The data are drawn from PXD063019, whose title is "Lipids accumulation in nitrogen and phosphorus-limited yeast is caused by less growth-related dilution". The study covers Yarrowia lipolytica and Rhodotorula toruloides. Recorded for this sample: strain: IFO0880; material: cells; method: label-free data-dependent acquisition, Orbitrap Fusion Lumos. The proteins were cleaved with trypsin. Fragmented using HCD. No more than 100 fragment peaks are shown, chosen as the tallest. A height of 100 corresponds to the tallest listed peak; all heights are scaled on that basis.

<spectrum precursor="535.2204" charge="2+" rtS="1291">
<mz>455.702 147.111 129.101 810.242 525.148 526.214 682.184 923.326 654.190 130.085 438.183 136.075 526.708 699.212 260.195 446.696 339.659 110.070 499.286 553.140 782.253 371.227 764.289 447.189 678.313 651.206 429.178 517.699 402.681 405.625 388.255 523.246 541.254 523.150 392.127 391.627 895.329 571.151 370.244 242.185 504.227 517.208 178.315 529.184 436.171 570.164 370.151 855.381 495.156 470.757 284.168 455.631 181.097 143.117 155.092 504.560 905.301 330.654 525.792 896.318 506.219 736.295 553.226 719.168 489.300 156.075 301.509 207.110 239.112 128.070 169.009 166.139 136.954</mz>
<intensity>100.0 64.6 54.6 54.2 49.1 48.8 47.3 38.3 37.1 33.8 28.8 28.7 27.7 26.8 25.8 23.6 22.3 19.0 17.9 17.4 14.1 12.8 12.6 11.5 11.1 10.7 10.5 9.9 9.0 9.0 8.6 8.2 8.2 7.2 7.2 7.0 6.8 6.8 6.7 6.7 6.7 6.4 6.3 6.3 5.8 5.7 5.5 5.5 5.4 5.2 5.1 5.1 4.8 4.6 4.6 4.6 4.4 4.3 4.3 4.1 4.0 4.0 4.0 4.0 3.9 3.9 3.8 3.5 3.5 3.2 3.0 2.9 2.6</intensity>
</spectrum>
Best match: YC[+125.0477]HEQLK with an aluminium ion in place of three protons (+23.958 Da) (unlocalised) (prob. 0.90)
Observed mass: 1068.426 Da
Peaks accounted for: 147.111: y1, 129.101: y1-H2O, 810.242: b5, 526.214: precursor-H2O²⁺, 682.184: b4, 923.326: b6, 654.190: a4, 130.085: y1-NH3, 136.075: immonium Y, 526.708: precursor-NH3²⁺, 260.195: y2, 339.659: y5²⁺, 110.070: immonium H, 782.253: a5, 371.227: y3-NH3, 678.313: y5, 405.625: b5²⁺, 388.255: y3, 523.246: y4-H2O, 541.254: y4, 392.127: b2, 895.329: a6, 370.244: y3-H2O, 242.185: y2-H2O, 529.184: b3, 330.654: y5-H2O²⁺